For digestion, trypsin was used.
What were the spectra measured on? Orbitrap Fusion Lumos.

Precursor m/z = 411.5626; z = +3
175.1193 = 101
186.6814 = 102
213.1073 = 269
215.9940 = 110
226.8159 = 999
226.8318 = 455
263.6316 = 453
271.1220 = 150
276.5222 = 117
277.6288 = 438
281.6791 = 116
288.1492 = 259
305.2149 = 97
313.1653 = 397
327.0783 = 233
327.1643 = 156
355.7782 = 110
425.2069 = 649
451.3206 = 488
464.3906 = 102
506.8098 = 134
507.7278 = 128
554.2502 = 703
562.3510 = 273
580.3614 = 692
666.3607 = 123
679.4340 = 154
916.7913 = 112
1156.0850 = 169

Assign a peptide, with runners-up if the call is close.
- MRHEVEK[TMTpro]	0.99

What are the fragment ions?
b3++ (213.1073), b2-NH3 (271.1220), b4++ (277.6288), y2-H2O++ (281.6791), b2 (288.1492), tag ion (305.2149), b5++ (327.1643), b3 (425.2069), y1 (451.3206), b4 (554.2502), y2-H2O (562.3510), y2 (580.3614), y3 (679.4340)

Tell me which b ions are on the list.
b2, b3, b4 and b5.